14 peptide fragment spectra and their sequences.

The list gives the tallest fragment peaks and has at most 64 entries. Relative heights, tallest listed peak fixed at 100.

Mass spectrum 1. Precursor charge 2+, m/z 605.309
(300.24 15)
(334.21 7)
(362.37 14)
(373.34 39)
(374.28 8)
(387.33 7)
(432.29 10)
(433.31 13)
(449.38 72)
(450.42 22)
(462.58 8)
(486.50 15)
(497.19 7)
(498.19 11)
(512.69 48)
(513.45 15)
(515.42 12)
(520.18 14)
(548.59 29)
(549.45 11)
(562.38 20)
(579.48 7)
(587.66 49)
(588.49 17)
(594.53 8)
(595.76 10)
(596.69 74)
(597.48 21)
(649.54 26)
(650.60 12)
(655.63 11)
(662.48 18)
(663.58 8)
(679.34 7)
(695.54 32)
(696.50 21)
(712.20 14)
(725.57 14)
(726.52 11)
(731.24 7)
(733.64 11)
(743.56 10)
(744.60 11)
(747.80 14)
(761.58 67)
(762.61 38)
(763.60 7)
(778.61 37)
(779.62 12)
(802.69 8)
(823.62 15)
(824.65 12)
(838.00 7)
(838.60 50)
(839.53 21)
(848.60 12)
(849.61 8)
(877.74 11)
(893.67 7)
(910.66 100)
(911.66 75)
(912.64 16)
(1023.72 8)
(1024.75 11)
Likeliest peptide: DAISQFVSTNK
ID confidence: 99%
Other candidates: none found
Bond coverage: 7 of 10
Order not fixed by the main ion series: D1-A2, T9-K11
Ion assignments: 362.37 is y_3 +TNK; 449.38 is y_4 +S; 695.54 is y_6 +FV; 823.62 is y_7 +Q; 910.66 is y_8 +S; 1023.72 is y_9 +I; 512.69 is y_9^2; 300.24 is b_3 +DAI; 387.33 is b_4 +S; 515.42 is b_5 +Q; 662.48 is b_6 +F; 761.58 is b_7 +V; 848.60 is b_8 +S; 893.67 is y_8-NH3; 743.56 is b_7-H2O; 744.60 is b_7-NH3; 596.69 is parent-H2O^2; 450.42 is y_4 M+1; 663.58 is b_6 M+1; 762.61 is b_7 M+1

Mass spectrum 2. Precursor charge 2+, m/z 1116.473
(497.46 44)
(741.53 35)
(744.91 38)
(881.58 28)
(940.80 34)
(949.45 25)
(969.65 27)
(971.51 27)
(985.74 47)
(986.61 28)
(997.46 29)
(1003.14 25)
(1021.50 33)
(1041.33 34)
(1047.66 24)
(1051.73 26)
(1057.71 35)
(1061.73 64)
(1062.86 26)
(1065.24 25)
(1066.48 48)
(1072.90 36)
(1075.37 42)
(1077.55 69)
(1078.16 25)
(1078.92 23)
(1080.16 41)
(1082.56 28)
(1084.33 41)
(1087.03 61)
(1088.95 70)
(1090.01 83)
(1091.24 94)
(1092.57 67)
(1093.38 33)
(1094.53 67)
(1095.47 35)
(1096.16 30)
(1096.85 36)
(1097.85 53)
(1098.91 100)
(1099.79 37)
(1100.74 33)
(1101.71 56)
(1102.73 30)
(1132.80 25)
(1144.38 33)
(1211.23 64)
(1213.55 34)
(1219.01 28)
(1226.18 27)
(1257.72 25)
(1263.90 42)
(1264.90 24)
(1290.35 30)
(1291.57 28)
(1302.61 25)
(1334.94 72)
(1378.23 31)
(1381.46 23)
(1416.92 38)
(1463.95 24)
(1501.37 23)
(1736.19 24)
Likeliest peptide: QQQQQQEAYDEDDEPAGPR
ID confidence: 90%
Other candidates: none found
Bond coverage: 7 of 18
Order not fixed by the main ion series: E11-D12, D13-E14, P15-R19
Ion assignments: 497.46 is y_5; 741.53 is y_7 +DE; 985.74 is y_9 +ED; 1100.74 is y_10 +D; 1263.90 is y_11 +Y; 1334.94 is y_12 +A; 1463.95 is y_13 +E; 969.65 is b_8; 1132.80 is b_9 +Y; 881.58 is b_7-NH3; 986.61 is y_9 M+1; 1264.90 is y_11 M+1

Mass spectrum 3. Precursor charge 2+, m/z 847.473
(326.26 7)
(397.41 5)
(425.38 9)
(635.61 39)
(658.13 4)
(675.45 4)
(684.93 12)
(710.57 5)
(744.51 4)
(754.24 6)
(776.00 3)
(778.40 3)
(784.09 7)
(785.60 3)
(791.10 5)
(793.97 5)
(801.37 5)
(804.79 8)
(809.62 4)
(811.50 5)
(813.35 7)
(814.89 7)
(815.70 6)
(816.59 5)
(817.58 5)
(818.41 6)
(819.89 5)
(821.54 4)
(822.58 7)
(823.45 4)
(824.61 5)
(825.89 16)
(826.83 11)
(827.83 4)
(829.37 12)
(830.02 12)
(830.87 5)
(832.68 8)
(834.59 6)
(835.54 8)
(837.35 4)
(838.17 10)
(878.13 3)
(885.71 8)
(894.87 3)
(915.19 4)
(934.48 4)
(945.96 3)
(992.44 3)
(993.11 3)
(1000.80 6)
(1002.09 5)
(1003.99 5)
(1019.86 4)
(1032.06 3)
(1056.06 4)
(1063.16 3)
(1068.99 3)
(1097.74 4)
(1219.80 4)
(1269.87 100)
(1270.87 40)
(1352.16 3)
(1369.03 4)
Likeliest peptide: LLVVPGDDPISIEAQK
ID confidence: 90%
Other candidates: none found
Bond coverage: 6 of 15
Order not fixed by the main ion series: L1-V3, P5-D7, P9-I10, S11-I12, E13-K16
Ion assignments: 675.45 is y_6; 885.71 is y_8 +PI; 1000.80 is y_9 +D; 1269.87 is y_12 +PGD; 635.61 is y_12^2; 684.93 is y_13^2 +V; 326.26 is b_3 +LLV; 425.38 is b_4 +V; 809.62 is b_8; 1019.86 is b_10 +PI; 1219.80 is b_12 +SI; 1097.74 is y_10-H2O; 397.41 is a_4; 838.17 is parent-H2O^2; 1270.87 is y_12 M+1

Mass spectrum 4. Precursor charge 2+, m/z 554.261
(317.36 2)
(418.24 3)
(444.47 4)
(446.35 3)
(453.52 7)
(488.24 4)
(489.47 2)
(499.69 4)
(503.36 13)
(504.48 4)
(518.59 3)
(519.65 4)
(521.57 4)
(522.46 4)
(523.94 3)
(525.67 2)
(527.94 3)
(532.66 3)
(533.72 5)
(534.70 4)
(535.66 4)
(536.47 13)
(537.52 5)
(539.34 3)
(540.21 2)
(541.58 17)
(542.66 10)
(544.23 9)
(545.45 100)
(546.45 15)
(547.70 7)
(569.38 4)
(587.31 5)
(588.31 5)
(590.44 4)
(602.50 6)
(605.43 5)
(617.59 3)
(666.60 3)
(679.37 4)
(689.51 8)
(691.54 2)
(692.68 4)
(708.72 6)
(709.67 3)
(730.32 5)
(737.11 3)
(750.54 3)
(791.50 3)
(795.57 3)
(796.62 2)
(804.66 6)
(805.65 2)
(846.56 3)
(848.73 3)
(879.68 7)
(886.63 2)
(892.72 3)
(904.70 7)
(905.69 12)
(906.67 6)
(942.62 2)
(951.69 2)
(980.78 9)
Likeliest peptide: SDTDSVGEIGK
ID confidence: 99%
Other candidates: none found
Bond coverage: 8 of 10
Order not fixed by the main ion series: S1-D2, G10-K11
Ion assignments: 317.36 is y_3 +IGK; 446.35 is y_4 +E; 503.36 is y_5 +G; 602.50 is y_6 +V; 689.51 is y_7 +S; 804.66 is y_8 +D; 905.69 is y_9 +T; 605.43 is b_6; 791.50 is b_8 +GE; 904.70 is b_9 +I; 488.24 is b_5-H2O; 587.31 is b_6-H2O; 886.63 is b_9-H2O; 545.45 is parent-H2O^2; 504.48 is y_5 M+1; 805.65 is y_8 M+1; 906.67 is y_9 M+1

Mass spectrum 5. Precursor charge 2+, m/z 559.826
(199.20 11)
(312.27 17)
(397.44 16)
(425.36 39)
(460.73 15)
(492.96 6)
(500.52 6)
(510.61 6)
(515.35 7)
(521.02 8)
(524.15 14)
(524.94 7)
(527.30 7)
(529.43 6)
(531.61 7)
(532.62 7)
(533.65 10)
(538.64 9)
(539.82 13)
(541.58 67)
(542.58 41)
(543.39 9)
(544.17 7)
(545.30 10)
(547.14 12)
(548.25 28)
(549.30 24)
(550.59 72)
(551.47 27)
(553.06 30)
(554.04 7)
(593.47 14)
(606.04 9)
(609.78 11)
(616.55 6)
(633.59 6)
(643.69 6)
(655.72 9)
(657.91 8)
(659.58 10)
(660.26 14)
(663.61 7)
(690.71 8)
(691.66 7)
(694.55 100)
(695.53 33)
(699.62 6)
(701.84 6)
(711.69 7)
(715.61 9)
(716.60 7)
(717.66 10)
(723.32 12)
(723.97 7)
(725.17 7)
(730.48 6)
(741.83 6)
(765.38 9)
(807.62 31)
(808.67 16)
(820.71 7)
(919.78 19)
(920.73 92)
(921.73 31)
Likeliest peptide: VVLLPSSEFK
ID confidence: 90%
Other candidates: none found
Bond coverage: 3 of 9
Order not fixed by the main ion series: P5-K10
Ion assignments: 694.55 is y_6; 807.62 is y_7 +L; 920.73 is y_8 +L; 199.20 is b_2 +VV; 312.27 is b_3 +L; 425.36 is b_4 +L; 397.44 is a_4; 550.59 is parent-H2O^2; 695.53 is y_6 M+1; 808.67 is y_7 M+1; 921.73 is y_8 M+1

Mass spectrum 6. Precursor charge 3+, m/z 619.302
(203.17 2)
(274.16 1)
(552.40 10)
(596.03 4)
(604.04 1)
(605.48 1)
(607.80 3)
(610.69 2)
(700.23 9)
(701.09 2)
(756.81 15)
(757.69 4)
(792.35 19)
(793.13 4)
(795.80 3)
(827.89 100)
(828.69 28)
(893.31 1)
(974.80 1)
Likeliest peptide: AMAALM[Oxidation]PIFQFYGHDK
ID confidence: 90%
Other candidates: none found
Bond coverage: 5 of 15
Order not fixed by the main ion series: M6-K16
Ion assignments: 700.23 is y_11^2; 756.81 is y_12^2 +L; 792.35 is y_13^2 +A; 827.89 is y_14^2 +A; 552.40 is y_14^3; 596.03 is y_15^3 +M; 203.17 is b_2 +AM; 274.16 is b_3 +A

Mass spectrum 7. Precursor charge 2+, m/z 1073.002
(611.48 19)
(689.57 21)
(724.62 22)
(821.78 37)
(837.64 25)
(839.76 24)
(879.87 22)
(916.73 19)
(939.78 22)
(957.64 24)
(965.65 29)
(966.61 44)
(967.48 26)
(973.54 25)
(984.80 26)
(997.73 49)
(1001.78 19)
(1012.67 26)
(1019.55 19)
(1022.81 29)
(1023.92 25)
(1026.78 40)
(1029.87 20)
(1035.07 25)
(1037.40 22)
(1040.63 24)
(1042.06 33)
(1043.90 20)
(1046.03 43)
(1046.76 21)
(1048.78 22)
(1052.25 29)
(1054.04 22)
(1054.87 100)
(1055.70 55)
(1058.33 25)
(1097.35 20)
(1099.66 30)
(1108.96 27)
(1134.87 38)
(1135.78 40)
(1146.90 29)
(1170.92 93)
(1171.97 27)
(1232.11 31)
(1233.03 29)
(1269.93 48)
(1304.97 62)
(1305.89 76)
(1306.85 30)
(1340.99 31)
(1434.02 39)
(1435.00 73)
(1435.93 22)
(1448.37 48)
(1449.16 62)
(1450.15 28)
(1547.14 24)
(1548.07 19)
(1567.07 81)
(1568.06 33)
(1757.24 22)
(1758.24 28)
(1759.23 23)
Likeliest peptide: ESTSSSPEAVADFLLDFSSR
ID confidence: 90%
Other candidates: none found
Bond coverage: 9 of 19
Order not fixed by the main ion series: E1-S6, P7-E8, D16-R20
Ion assignments: 611.48 is y_5; 724.62 is y_6 +L; 837.64 is y_7 +L; 984.80 is y_8 +F; 1099.66 is y_9 +D; 1170.92 is y_10 +A; 1269.93 is y_11 +V; 1340.99 is y_12 +A; 1567.07 is y_14 +PE; 1046.76 is b_11; 957.64 is b_10-H2O; 1171.97 is y_10 M+1; 1568.06 is y_14 M+1

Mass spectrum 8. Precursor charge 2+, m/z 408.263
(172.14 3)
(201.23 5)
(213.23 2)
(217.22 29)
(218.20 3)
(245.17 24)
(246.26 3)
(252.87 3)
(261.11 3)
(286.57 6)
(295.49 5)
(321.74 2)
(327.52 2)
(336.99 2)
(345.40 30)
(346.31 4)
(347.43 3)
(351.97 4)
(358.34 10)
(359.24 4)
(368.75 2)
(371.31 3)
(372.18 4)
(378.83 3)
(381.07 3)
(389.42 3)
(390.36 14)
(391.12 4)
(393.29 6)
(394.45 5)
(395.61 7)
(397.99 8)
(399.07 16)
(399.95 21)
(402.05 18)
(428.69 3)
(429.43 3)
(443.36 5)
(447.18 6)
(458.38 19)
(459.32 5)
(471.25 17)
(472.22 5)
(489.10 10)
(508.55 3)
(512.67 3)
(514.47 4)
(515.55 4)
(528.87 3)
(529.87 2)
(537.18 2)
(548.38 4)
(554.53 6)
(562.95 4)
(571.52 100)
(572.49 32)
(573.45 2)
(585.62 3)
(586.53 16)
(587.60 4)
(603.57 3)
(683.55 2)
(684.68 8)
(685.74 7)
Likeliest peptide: MILLGIR
ID confidence: 90%
Other candidates: none found
Bond coverage: 3 of 6
Order not fixed by the main ion series: M1-I2, G5-R7
Ion assignments: 345.40 is y_3 +GIR; 458.38 is y_4 +L; 571.52 is y_5 +L; 245.17 is b_2 +MI; 358.34 is b_3 +L; 471.25 is b_4 +L; 217.22 is a_2; 459.32 is y_4 M+1; 472.22 is b_4 M+1; 572.49 is y_5 M+1

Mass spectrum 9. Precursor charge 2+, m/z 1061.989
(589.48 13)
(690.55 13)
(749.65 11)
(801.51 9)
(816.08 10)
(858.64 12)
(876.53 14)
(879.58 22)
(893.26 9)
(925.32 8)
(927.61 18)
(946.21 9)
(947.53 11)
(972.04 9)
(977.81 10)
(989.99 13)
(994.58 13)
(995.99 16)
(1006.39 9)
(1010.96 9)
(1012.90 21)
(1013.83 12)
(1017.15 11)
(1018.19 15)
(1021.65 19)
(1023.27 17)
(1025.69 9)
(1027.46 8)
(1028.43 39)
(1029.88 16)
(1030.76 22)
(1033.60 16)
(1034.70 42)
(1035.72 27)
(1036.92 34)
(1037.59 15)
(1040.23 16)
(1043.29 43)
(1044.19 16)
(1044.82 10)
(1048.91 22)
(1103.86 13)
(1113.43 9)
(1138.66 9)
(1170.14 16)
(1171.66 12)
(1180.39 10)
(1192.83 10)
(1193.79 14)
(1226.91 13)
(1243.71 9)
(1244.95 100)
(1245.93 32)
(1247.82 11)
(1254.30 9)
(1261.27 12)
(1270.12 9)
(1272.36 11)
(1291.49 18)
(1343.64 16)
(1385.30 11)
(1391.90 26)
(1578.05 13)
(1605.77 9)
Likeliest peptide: LEDTSWM[Oxidation]PLGTSVTNQDGR
ID confidence: 90%
Other candidates: none found
Bond coverage: 8 of 18
Order not fixed by the main ion series: L1-S5, P8-L9, S12-V13, N15-R19
Ion assignments: 589.48 is y_5; 690.55 is y_6 +T; 876.53 is y_8 +SV; 977.81 is y_9 +T; 1034.70 is y_10 +G; 1244.95 is y_12 +PL; 1391.90 is y_13 +M[Oxidation]; 1578.05 is y_14 +W; 879.58 is b_7; 1247.82 is b_11; 858.64 is y_8-H2O; 1035.72 is y_10 M+1; 1245.93 is y_12 M+1

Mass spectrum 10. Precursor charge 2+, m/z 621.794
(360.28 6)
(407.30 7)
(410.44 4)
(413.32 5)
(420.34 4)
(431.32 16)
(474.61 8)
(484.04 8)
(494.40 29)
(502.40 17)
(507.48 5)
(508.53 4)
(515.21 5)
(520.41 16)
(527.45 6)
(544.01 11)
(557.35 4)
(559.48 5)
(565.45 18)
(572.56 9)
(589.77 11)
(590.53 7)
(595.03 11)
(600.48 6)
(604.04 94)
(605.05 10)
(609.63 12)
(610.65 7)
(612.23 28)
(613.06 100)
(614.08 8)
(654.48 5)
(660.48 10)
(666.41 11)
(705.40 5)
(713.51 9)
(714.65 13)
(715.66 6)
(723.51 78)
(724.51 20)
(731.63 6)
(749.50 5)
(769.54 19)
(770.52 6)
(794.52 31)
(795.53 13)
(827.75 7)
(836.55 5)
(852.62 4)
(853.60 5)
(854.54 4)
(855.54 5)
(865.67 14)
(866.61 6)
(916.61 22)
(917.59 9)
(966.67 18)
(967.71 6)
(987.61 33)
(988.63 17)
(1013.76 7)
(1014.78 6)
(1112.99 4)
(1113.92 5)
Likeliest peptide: EFTAAGTASTMR
ID confidence: 99%
Other candidates: none found
Bond coverage: 8 of 11
Order not fixed by the main ion series: E1-F2, T10-R12
Ion assignments: 407.30 is y_3 +TMR; 494.40 is y_4 +S; 565.45 is y_5 +A; 666.41 is y_6 +T; 723.51 is y_7 +G; 794.52 is y_8 +A; 865.67 is y_9 +A; 966.67 is y_10 +T; 484.04 is y_10^2; 520.41 is b_5; 749.50 is b_8 +GTA; 836.55 is b_9 +S; 705.40 is y_7-H2O; 360.28 is b_3-H2O; 431.32 is b_4-H2O; 502.40 is b_5-H2O; 559.48 is b_6-H2O; 660.48 is b_7-H2O; 613.06 is parent-H2O^2; 724.51 is y_7 M+1; 795.53 is y_8 M+1; 866.61 is y_9 M+1; 967.71 is y_10 M+1

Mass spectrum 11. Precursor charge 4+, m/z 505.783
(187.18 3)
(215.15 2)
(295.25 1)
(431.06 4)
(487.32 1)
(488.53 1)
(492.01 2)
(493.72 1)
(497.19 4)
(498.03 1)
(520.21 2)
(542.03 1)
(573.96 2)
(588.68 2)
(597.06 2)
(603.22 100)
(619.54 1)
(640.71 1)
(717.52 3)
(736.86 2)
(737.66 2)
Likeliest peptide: TISSGGDKVTVDLKPFSIR
ID confidence: 90%
Other candidates: none found
Bond coverage: 1 of 18
Order not fixed by the main ion series: T1-D12, L13-R19
Ion assignments: 431.06 is y_7^2; 187.18 is a_2

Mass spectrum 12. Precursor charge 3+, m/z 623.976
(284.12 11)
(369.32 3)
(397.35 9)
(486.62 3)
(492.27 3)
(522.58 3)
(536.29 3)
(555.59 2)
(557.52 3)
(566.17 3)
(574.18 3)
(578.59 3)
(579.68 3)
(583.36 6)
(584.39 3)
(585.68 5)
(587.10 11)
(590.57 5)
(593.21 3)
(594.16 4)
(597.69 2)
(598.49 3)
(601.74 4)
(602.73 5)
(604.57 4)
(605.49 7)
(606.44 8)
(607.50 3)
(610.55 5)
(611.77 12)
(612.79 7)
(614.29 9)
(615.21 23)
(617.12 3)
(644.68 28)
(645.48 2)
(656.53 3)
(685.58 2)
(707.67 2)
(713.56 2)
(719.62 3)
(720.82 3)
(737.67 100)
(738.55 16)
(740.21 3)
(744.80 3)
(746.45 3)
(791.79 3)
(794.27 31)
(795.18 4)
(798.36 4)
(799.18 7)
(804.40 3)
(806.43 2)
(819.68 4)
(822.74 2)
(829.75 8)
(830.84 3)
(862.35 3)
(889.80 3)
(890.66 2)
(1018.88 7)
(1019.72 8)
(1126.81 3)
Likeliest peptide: DPALWDEPLEFRPER
ID confidence: 99%
Other candidates: none found
Bond coverage: 4 of 14
Order not fixed by the main ion series: D1-A3, E7-R15
Ion assignments: 587.10 is y_9^2; 644.68 is y_10^2 +D; 737.67 is y_11^2 +W; 794.27 is y_12^2 +L; 284.12 is b_3 +DPA; 397.35 is b_4 +L; 583.36 is b_5 +W; 584.39 is b_5 M+1

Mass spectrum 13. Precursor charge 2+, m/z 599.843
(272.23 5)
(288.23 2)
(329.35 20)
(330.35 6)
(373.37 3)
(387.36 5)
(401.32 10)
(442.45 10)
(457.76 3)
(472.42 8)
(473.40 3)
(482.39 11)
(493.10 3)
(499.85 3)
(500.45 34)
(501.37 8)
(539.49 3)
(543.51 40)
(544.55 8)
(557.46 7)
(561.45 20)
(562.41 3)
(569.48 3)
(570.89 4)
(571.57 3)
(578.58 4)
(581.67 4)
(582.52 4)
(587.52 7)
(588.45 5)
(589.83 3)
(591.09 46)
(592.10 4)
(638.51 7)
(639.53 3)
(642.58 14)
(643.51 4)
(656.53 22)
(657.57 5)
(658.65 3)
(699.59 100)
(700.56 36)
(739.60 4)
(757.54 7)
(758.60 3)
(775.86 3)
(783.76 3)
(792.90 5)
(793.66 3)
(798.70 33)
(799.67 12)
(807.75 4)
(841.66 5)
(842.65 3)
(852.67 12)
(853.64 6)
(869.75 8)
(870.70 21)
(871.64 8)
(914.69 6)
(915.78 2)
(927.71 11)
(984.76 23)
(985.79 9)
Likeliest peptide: LTDAVGVTLGPR
ID confidence: 99%
Other candidates: none found
Bond coverage: 9 of 11
Order not fixed by the main ion series: L1-T2, P11-R12
Ion assignments: 329.35 is y_3 +GPR; 442.45 is y_4 +L; 543.51 is y_5 +T; 642.58 is y_6 +V; 699.59 is y_7 +G; 798.70 is y_8 +V; 869.75 is y_9 +A; 984.76 is y_10 +D; 330.35 is b_3 +LTD; 401.32 is b_4 +A; 500.45 is b_5 +V; 557.46 is b_6 +G; 656.53 is b_7 +V; 757.54 is b_8 +T; 870.70 is b_9 +L; 927.71 is b_10 +G; 482.39 is b_5-H2O; 539.49 is b_6-H2O; 638.51 is b_7-H2O; 739.60 is b_8-H2O; 373.37 is a_4; 472.42 is a_5; 852.67 is b_9-H2O or y_9-NH3; 591.09 is parent-H2O^2; 501.37 is b_5 M+1; 544.55 is y_5 M+1; 639.53 is b_7-H2O M+1; 643.51 is y_6 M+1; 657.57 is b_7 M+1; 700.56 is y_7 M+1; 758.60 is b_8 M+1; 799.67 is y_8 M+1; 871.64 is b_9 M+1; 985.79 is y_10 M+1

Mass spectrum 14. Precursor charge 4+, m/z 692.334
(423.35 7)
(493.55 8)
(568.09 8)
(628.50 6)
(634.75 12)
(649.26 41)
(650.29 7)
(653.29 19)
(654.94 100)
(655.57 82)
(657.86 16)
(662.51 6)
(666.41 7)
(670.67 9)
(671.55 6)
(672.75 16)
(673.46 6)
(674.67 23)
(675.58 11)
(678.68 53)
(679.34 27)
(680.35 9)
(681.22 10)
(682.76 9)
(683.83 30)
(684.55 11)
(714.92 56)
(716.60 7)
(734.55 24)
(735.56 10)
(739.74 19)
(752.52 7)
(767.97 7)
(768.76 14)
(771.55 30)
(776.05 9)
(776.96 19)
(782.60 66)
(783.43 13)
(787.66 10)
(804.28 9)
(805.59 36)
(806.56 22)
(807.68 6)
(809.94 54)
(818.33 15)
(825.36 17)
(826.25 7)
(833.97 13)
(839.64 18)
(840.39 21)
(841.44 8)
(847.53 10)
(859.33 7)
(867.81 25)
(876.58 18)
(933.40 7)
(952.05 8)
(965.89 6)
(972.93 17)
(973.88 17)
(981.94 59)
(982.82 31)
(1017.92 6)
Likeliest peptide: SYGDPTLAPSENGPLFVDEDHPRPR
ID confidence: 90%
Other candidates: none found
Bond coverage: 8 of 24
Order not fixed by the main ion series: S1-D4, P5-L7, S10-E11, P14-D20, H21-R25
Ion assignments: 662.51 is y_5; 739.74 is y_12^2; 767.97 is y_13^2 +G; 825.36 is y_14^2 +N; 933.40 is y_16^2 +SE; 981.94 is y_17^2 +P; 654.94 is y_17^3; 678.68 is y_18^3 +A; 423.35 is b_4; 734.55 is b_7 +PTL; 805.59 is b_8 +A; 735.56 is b_7 M+1; 806.56 is b_8 M+1

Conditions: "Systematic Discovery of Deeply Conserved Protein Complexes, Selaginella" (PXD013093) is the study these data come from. Source species: Selaginella moellendorffii. The proteins underwent trypsin digestion. Which instrument? Orbitrap Fusion Lumos. Fragment tolerance: 0.5 m/z.